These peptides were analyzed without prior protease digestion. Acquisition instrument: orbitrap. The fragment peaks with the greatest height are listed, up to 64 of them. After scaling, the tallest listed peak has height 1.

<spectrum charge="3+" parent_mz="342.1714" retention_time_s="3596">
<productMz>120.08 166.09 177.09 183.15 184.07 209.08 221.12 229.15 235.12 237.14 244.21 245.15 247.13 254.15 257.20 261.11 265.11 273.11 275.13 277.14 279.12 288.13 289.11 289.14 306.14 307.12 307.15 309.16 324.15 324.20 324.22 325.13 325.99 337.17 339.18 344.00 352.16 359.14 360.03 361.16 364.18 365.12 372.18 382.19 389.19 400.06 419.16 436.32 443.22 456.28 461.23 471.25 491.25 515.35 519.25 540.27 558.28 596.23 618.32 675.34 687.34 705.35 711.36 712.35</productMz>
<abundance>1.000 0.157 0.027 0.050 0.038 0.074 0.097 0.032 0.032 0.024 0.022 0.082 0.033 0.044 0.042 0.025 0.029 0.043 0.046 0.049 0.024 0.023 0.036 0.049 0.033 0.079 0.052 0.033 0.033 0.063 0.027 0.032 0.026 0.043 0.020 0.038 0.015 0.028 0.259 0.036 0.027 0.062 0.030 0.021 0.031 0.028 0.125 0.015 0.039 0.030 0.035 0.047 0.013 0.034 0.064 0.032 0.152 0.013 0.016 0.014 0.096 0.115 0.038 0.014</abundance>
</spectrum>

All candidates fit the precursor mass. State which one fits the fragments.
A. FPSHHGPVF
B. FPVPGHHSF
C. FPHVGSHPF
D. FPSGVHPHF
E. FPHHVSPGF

Pick E, FPHHVSPGF.

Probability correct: 99%
Peak assignments: 120.08: immonium F, 166.09: y1, 364.18: b3-H2O, 372.18: PHH internal, 382.19: b3, 461.23: HHVS internal, 471.25: PHHV internal, 491.25: a4, 519.25: b4, 558.28: PHHVS internal, 618.32: b5, 687.34: b6-H2O, 705.35: b6